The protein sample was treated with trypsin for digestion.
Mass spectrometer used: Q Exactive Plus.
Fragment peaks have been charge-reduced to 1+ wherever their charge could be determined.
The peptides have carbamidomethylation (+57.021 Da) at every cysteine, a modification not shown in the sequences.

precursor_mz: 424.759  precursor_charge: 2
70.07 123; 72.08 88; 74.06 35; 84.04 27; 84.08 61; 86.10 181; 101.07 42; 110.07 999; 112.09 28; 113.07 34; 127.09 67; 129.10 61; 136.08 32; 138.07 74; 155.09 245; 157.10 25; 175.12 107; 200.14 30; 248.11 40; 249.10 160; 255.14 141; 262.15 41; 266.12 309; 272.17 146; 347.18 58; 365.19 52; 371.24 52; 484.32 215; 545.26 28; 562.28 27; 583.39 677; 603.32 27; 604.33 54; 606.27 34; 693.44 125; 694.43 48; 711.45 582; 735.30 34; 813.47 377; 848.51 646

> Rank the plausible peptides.
HQVIVPR [0.99]

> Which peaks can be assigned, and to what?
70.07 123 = P immonium; 72.08 88 = V immonium; 74.06 35 = unknown; 84.04 27 = Q-NH3 immonium; 84.08 61 = unknown; 86.10 181 = L/I immonium; 101.07 42 = Q immonium; 110.07 999 = H immonium; 112.09 28 = R-NH3 immonium; 113.07 34 = unknown; 127.09 67 = unknown; 129.10 61 = unknown; 136.08 32 = unknown; 138.07 74 = unknown; 155.09 245 = unknown; 157.10 25 = unknown; 175.12 107 = y1; 200.14 30 = unknown; 248.11 40 = b2-H2O; 249.10 160 = b2-NH3; 255.14 141 = y2-NH3; 262.15 41 = unknown; 266.12 309 = b2; 272.17 146 = y2; 347.18 58 = b3-H2O; 365.19 52 = b3; 371.24 52 = y3; 484.32 215 = y4; 545.26 28 = unknown; 562.28 27 = unknown; 583.39 677 = y5; 603.32 27 = unknown; 604.33 54 = unknown; 606.27 34 = unknown; 693.44 125 = unknown; 694.43 48 = y6-NH3; 711.45 582 = y6; 735.30 34 = unknown; 813.47 377 = unknown; 848.51 646 = parent

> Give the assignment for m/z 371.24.
What appears at m/z 371.24 is y3, namely the last 3 residues (VPR), charge 1+.

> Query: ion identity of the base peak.
mz=110.07; ion=H immonium; description=the immonium ion of histidine

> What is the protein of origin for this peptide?
Beta sliding clamp (dnaN, Q9I7C4), residues 192 to 198.

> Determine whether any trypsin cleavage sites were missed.
Missed cleavages: none.